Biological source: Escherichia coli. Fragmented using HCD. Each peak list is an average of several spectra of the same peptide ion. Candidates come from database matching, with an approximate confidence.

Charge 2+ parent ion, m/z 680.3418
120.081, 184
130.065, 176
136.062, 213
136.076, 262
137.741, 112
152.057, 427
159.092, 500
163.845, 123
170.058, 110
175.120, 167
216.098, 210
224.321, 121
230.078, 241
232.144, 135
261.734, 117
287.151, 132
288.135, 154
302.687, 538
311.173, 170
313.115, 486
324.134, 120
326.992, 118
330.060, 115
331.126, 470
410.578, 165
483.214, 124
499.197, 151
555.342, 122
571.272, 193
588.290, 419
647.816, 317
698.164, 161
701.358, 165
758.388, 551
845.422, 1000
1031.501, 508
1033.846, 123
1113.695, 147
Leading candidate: ISQWSGINNQGR
Est. probability: 99%
PTMs: none; Calculated mass: 1358.6691 Da; Matched intensity: 40%; Bonds covered: 7 of 11
Interpreted peaks: 159.092 is Imm-W | 175.120 is y1 | 232.144 is y2 | 311.173 is b3-H2O | 571.272 is y5-NH3 | 588.290 is y5 | 701.358 is y6 | 758.388 is y7 | 845.422 is y8 | 1031.501 is y9